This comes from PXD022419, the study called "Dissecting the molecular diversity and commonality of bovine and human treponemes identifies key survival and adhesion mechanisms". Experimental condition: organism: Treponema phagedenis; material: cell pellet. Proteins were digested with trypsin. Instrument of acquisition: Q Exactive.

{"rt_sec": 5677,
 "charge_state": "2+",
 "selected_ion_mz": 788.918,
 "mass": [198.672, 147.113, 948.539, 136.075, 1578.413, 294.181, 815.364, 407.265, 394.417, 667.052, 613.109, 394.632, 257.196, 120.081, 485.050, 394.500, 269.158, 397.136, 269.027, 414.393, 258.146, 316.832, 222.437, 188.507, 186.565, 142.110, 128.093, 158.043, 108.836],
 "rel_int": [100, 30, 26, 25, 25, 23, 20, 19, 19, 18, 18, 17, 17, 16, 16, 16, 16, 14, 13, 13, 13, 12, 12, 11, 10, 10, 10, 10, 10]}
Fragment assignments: 120.081 imm F; 147.113 y1+; 258.146 GLS internal; 294.181 y2+; 407.265 y3+; 815.364 b8+; 948.539 y8+
Putative peptide: [-17.0265]-QLGLSM[+15.9949]DALLEIFK (90%)
Formula: C72H117N15O22S | Monoisotopic mass: 1575.8218 Da | Intensity explained: 26% | Bonds covered: 5 of 13 | Source protein: Basic membrane protein (tpn39b, A0A0B7GTT8) | Order not shown by the fragments: Q1-M6, D7-A8, L9-E11